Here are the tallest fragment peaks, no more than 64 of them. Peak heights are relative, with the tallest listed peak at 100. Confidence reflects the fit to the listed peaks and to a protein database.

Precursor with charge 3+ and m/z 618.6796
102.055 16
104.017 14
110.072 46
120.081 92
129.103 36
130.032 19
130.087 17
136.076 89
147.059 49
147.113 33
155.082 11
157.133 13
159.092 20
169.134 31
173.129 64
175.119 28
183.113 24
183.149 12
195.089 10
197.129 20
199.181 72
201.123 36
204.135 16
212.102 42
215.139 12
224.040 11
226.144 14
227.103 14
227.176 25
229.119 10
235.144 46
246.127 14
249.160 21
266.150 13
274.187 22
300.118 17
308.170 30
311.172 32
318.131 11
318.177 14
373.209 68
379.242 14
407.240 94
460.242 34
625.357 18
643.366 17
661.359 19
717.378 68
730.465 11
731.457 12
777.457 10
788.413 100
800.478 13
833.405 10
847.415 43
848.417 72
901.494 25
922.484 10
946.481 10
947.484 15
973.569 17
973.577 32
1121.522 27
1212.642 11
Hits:
  LLSETVPNVIAGSISPEK: 90%
Modifications: none
Formula: C82H140N20O28
Calculated mass: 1853.0146 Da
Error: +1.3 ppm
Bond coverage: 8 of 17
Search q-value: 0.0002
Protein: Methionyl-tRNA formyltransferase (fmt, P94463)
Protein positions: 176-193
Taxon: Bacillus subtilis
Observed mass: 1853.017 Da
Fragment annotation: [(147.113, "y1"), (373.209, "y3"), (460.242, "y4"), (717.378, "y7"), (788.413, "y8"), (901.494, "y9"), (227.176, "b2"), (643.366, "b6"), (129.103, "y1-H2O"), (130.087, "y1-NH3"), (625.357, "b6-H2O"), (199.181, "a2"), (300.118, "internal SET-H2O"), (311.172, "internal VPN"), (318.131, "internal SET"), (102.055, "imm. E")]

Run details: Species sampled: Bacillus subtilis subsp. subtilis str. 168. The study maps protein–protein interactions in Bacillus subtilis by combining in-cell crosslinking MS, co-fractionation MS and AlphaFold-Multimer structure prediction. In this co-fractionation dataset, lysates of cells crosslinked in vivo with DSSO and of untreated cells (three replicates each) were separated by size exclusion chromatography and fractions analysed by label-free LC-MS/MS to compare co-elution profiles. Sample details: strain: 168. Proteins were digested with trypsin. Measured on Q Exactive.